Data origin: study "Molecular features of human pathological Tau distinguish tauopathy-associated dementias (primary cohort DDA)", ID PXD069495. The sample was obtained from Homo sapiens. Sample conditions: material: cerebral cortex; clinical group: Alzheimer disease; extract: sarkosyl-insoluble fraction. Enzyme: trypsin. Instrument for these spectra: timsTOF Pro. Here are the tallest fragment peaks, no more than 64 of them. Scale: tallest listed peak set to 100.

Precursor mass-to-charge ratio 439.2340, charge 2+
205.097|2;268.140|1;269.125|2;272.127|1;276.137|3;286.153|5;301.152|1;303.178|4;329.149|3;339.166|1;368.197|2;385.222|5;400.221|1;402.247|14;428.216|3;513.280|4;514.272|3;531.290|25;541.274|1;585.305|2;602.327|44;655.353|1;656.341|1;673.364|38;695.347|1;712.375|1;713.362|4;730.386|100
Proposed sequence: FGAAEVQR
Assignment confidence: confident, 99%
Competing matches: none
Mods: none
Cleavages seen: 6 of 7
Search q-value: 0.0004
Taxon: Homo sapiens
Measured neutral mass: 876.453 Da
Peptide ends: one end was not made by the enzyme
Assigned peaks:
205.097 → b2
272.127 → int. AAE
276.137 → b3
286.153 → y2-NH3
303.178 → y2
329.149 → int. GAAE
385.222 → y3-NH3
402.247 → y3
428.216 → int. AEVQ
513.280 → y4-H2O
531.290 → y4
585.305 → y5-NH3
602.327 → y5
655.353 → y6-H2O
656.341 → y6-NH3
673.364 → y6
712.375 → y7-H2O
713.362 → y7-NH3
730.386 → y7